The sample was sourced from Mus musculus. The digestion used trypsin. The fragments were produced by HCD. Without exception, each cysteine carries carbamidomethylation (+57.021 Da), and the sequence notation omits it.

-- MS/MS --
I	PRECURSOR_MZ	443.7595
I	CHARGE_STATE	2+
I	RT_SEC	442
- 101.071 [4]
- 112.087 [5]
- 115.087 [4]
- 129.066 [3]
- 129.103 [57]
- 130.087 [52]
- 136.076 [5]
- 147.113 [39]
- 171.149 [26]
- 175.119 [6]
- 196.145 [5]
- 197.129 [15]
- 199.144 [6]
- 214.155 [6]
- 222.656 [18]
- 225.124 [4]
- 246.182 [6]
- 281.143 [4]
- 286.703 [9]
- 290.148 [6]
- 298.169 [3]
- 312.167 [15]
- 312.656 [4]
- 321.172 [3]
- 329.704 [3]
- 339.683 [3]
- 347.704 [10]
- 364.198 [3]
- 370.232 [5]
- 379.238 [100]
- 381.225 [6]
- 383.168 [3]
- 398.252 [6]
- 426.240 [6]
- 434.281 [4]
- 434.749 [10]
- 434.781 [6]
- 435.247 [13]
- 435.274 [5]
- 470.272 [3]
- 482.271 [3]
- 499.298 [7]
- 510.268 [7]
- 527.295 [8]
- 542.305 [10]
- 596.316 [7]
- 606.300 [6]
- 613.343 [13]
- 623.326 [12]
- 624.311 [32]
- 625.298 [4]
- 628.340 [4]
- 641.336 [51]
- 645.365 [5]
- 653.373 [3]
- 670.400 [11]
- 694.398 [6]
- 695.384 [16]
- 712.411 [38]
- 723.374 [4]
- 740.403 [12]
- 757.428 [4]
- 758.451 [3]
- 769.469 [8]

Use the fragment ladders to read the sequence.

In neutral form, the 2+ precursor at m/z 443.7595 has a mass of 885.504 Da.

y series, C-terminal residue first, counted from water plus a proton (19.018):
y1 147.113: +128.095 = K
y2 246.182: +99.069 = V
y(n) 645.365: +399.183 = an unassigned stretch
y(n) 758.451: +113.086 = L/I
From the last y ion to the intact peptide (MH+): 128.06 = Q

The b ions, taken from the N-terminus, build up from a proton (1.007):
b(n) 398.252: +397.245 = an unassigned stretch
b(n) 527.295: +129.043 = E
b(n) 641.336: +114.041 = N
b(n) 740.403: +99.067 = V
From: last b ion; to: whole peptide (MH+ - H2O); difference: 128.10 = K

b 398.252 plus y 645.365 differs from the neutral mass plus two protons by 156.10 = R

So the match is QLRENVK, and its mass works out to 885.503 Da. These steps cannot tell L from I.

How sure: 99%
Annotated peaks: 101.07 = a1, 112.09 = imm R-NH3, 129.10 = y1-H2O, 130.09 = y1-NH3, 147.11 = y1, 214.16 = a2, 225.12 = b2-NH3, 246.18 = y2, 312.17 = b5-H2O^2, 312.66 = b5-NH3^2, 321.17 = b5^2, 381.23 = b3-NH3, 398.25 = b3, 435.25 = precursor-NH3^2, 499.30 = a4, 510.27 = b4-NH3, 527.30 = b4, 613.34 = a5, 623.33 = b5-H2O, 624.31 = b5-NH3, 628.34 = y5-NH3, 641.34 = b5, 645.37 = y5, 712.41 = a6, 723.37 = b6-NH3, 740.40 = b6, 758.45 = y6